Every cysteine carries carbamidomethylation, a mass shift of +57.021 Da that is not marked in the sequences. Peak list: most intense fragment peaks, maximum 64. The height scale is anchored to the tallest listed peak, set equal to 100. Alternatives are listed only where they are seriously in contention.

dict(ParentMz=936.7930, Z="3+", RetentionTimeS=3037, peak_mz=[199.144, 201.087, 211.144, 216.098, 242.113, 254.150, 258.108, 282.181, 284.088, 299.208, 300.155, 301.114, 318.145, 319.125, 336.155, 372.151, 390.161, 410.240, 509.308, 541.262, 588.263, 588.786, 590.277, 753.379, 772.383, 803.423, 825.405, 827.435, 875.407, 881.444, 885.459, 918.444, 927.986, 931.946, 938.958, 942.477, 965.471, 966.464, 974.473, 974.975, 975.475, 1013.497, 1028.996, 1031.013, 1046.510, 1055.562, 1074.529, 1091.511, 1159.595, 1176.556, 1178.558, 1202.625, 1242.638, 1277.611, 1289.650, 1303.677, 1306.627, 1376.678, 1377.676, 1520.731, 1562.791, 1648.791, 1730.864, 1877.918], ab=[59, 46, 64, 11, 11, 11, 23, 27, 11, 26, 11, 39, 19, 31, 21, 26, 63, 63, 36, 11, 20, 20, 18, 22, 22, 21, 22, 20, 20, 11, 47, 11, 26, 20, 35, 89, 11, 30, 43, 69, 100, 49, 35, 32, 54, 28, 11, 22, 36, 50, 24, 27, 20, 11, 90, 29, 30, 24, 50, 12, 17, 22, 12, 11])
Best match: VVSQADARGEYLSGSQLDALSATVAEGN (almost certain)
Modified residues: none | Intensity explained: 44% | Cleavages seen: 16 of 27 | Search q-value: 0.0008 | Organism: Synechocystis sp. | Observed mass: 2807.357 Da | Peptide ends: one end was not made by the enzyme | Order taken from the database: S3-R8, G9-E10, G14-S15, T23-V24, E26-N28
Assigned peaks: 319.125 -> y3; 390.161 -> y4; 590.277 -> y6; 199.144 -> b2; 827.435 -> b8; 1013.497 -> b10; 1176.556 -> b11; 588.786 -> b11^2+; 1289.650 -> b12; 1376.678 -> b13; 1520.731 -> b15; 1648.791 -> b16; 881.444 -> b17^2+; 938.958 -> b18^2+; 974.473 -> b19^2+; 1031.013 -> b20^2+; 1074.529 -> b21^2+; 301.114 -> y3-H2O; 372.151 -> y4-H2O; 965.471 -> b19-H2O^2+; 258.108 -> internal ADA; 300.155 -> internal LDA; 974.975 -> b19^2+ isotope; 975.475 -> b19^2+ 2nd isotope

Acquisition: The sample was obtained from Synechocystis sp. PCC 6803 substr. GT-I. Conditions of this sample: strain: PCC 6803 substrain GT-I; material: cells; medium: BG-11; setting: turbidostat photobioreactor, artificial day-night light regime, 7% CO2. The enzyme used for digestion was trypsin. How were the spectra acquired? On Q Exactive HF, using HCD.